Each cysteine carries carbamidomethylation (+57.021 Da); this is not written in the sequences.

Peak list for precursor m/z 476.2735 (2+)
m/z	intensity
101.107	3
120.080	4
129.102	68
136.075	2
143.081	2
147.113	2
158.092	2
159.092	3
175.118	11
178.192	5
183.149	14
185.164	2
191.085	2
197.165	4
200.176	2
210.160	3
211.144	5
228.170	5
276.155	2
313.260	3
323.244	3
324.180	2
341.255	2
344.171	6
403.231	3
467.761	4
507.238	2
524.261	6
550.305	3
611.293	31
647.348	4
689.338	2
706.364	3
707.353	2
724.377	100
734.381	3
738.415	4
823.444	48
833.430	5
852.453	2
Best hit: KVISYWR (0.99)
Modifications: none; Calculated mass: 950.5338 Da; Bond coverage: 5 of 6; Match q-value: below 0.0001; From protein: Epoxide hydrolase 1 (EPHX1, P07099); Protein positions: 92-98; Taxon: Homo sapiens; Observed mass: 950.532 Da
Ion assignments: y(1) at 175.118, y(3) at 524.261, y(4) at 611.293, y(5) at 724.377, y(6) at 823.444, b(2) at 228.170, b(3) at 341.255, y(1)-17 at 158.092, y(2)-17 at 344.171, y(3)-17 at 507.238, y(5)-18 at 706.364, y(5)-17 at 707.353, b(2)-18 at 210.160, b(2)-17 at 211.144, b(3)-18 at 323.244, a(1) at 101.107, a(2) at 200.176, a(3) at 313.260, precursor-17(2+) at 467.761, imm. Y at 136.075, imm. W at 159.092

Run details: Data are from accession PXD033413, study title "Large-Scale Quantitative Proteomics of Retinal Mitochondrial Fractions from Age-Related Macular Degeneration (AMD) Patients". The sample was prepared from Homo sapiens. Conditions of this sample: material: retinal pigment epithelium, organelle-enriched fraction; clinical group: early AMD (Minnesota Grading System stage 2). The digesting enzyme was trypsin. The peptides were measured on Orbitrap Fusion Lumos.